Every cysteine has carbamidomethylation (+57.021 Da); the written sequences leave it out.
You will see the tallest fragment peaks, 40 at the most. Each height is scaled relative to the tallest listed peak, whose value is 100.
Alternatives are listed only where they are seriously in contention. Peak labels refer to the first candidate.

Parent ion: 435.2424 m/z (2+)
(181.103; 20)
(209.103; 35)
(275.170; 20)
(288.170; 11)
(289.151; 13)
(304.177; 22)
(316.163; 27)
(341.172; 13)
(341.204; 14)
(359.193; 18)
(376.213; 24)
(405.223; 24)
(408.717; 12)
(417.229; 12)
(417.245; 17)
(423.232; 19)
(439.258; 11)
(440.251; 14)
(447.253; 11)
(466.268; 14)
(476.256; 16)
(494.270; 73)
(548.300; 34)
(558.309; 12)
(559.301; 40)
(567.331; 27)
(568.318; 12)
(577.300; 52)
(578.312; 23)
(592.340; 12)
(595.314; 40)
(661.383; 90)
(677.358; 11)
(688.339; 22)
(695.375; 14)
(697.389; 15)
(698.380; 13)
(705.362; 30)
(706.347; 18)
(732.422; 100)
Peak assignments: 275.170 [y(2) +QK]; 376.213 [y(3) +T]; 447.253 [y(4) +A]; 548.300 [y(5) +T]; 661.383 [y(6) +I]; 732.422 [y(7) +A]; 209.103 [b(2) +HA]; 423.232 [b(4) +IT]; 494.270 [b(5) +A]; 595.314 [b(6) +T]; 359.193 [y(3)-NH3]; 304.177 [b(3)-H2O]; 405.223 [b(4)-H2O]; 476.256 [b(5)-H2O]; 577.300 [b(6)-H2O]; 705.362 [b(7)-H2O]; 706.347 [b(7)-NH3]
Best candidate: HAITATQK
Confidence: firm
Other candidates: none close
Modifications: none | Formula: C37H64N12O12 | Theoretical neutral mass: 868.4767 Da | Precursor mass error: -7.4 ppm | Intensity explained: 62% | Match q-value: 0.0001 | Protein's organism: Homo sapiens | Precursor neutral mass: 868.470 Da

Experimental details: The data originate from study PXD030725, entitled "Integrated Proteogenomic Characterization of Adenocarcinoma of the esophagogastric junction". The sample was obtained from Homo sapiens. Recorded for this sample: material: esophagogastric junction tissue. Enzymatic digestion was performed using trypsin. The instrument in this experiment was autoflex.